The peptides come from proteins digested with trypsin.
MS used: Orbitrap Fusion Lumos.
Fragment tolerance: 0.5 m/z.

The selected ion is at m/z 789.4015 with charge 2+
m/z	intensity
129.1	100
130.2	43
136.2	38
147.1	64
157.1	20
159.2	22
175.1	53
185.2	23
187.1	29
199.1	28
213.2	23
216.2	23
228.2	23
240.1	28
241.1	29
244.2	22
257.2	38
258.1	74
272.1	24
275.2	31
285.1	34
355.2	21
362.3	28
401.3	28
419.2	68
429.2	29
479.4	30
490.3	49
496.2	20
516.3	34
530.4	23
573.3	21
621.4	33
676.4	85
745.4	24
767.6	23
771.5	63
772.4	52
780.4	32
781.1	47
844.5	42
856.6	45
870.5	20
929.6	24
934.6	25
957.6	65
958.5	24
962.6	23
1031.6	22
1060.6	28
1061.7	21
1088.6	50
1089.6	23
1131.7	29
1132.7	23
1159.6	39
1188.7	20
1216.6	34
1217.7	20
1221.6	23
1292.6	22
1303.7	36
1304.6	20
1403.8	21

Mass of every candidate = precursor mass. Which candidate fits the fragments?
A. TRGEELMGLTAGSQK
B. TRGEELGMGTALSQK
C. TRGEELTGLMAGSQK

C: TRGEELTGLMAGSQK. Matched b and y ions stand at 11 for A, 8 for B and 15 for C.

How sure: near certain, 99%
Fragment matches:
* 129.1 = y1-H2O
* 147.1 = y1
* 240.1 = b2-H2O
* 241.1 = b2-NH3
* 257.2 = y2-H2O
* 258.1 = b2
* 275.2 = y2
* 362.3 = y3
* 401.3 = y4-H2O
* 419.2 = y4
* 479.4 = b9++
* 490.3 = y5
* 573.3 = b5
* 621.4 = y6
* 780.4 = p-H2O++
* 844.5 = b8
* 957.6 = b9
* 958.5 = b9 M+1
* 1088.6 = b10
* 1089.6 = b10 M+1
* 1159.6 = b11
* 1188.7 = a12
* 1216.6 = b12
* 1217.7 = b12 M+1
* 1303.7 = b13
* 1304.6 = b13 M+1